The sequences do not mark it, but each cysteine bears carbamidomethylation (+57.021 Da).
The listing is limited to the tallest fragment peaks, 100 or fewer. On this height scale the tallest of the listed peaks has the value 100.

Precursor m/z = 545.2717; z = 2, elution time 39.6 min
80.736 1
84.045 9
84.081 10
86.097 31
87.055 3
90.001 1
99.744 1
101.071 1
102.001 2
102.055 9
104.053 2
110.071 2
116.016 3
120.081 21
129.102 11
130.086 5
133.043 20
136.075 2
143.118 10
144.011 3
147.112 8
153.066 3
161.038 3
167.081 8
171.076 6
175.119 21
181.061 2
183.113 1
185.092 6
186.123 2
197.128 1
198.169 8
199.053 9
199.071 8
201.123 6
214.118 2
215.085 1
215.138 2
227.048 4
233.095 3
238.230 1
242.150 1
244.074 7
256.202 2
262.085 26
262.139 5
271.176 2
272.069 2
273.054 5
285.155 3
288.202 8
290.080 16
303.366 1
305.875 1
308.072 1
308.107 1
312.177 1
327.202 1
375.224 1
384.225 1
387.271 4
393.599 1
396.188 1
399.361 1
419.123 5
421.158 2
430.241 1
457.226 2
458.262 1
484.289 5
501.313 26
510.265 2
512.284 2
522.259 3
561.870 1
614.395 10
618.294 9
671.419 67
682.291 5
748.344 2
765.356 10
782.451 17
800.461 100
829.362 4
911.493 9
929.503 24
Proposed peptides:
#1 CEEGINVLR [99%]
Mods: only the fixed ones; Elemental formula: C44H76N14O16S; Theoretical neutral mass: 1088.5284 Da; Precursor mass error: +0.4 ppm; Matched intensity: 64%; Cleavages seen: 8 of 8; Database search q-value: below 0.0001; Protein match: Polyadenylate-binding protein (G4VQ61); Protein's organism: Schistosoma mansoni; Observed mass: 1088.529 Da
Ions assigned: [(175.119, "y1+"), (288.202, "y2+"), (387.271, "y3+"), (501.313, "y4+"), (614.395, "y5+"), (671.419, "y6+"), (800.461, "y7+"), (929.503, "y8+"), (290.080, "b2+"), (419.123, "b3+"), (271.176, "y2-NH3+"), (484.289, "y4-NH3+"), (782.451, "y7-H2O+"), (911.493, "y8-H2O+"), (272.069, "b2-H2O+"), (133.043, "a1+"), (262.085, "a2+"), (186.123, "internal NV-CO"), (214.118, "internal NV"), (285.155, "internal GIN"), (327.202, "internal INV"), (384.225, "internal GINV"), (84.045, "immonium E-H2O"), (86.097, "immonium L/I"), (87.055, "immonium N"), (102.055, "immonium E")]
Likely interfering peptide: EMFCM[+15.9949]IDK (2+), giving y1+ 147.112, y2+ 262.139, y3+ 375.224, y4+ 522.259, y5+ 682.291, y6+ 829.362

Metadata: This one is from Schistosoma mansoni. Peptides were generated by digestion with trypsin. MS instrument: Q Exactive HF.